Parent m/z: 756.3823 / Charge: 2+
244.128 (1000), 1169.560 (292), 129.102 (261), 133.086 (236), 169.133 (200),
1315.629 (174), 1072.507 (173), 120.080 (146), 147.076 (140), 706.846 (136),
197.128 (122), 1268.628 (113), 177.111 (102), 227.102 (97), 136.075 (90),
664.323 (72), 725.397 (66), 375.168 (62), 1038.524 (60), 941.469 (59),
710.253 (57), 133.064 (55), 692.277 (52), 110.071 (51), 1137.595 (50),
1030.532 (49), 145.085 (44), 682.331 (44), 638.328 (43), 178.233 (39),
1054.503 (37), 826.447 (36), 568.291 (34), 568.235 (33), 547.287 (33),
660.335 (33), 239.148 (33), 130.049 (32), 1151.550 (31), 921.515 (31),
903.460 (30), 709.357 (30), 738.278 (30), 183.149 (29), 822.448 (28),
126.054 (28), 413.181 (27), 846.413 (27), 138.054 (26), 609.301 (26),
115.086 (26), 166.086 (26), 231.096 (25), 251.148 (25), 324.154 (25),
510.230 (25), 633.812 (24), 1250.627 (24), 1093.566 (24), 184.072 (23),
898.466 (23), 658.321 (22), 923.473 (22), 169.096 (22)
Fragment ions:
  130.049 y1-NH3+
  147.076 y1+
  169.133 a2+
  197.128 b2+
  227.102 y2-NH3+
  244.128 y2+
  324.154 internal PPE
  375.168 y3+
  413.181 internal PEW
  510.230 internal PPEW
  609.301 b5+
  638.328 internal PPEWK
  658.321 y11++
  706.846 y12++
  725.397 internal PEWKAL
  903.460 y8+
  921.515 b8+
  1072.507 y9-NH3+
  1137.595 b10+
  1250.627 b11-H2O+
  1268.628 b11+
  1315.629 y11+
Shortlist:
1. VPPEWKALTDMPQ | confident, 99%
Mods: none
Mass error: +0.7 ppm
Cleavages seen: 7 of 12
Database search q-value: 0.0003
Source protein: Fibrinogen alpha chain (FGA, P02671)
Protein positions: 244-256
Neutral mass: 1510.750 Da
Residues whose order the peaks leave open: P3-W5, K6-L8, T9-D10

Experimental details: This one is from Homo sapiens. The sample: material: tumor tissue; clinical group: clear cell renal cell carcinoma; extract: HLA class II peptides (Tü39 and L243 immunoprecipitation). These are peptides measured without any protease digest. The instrument in this experiment was LTQ Orbitrap; ions were fragmented by HCD.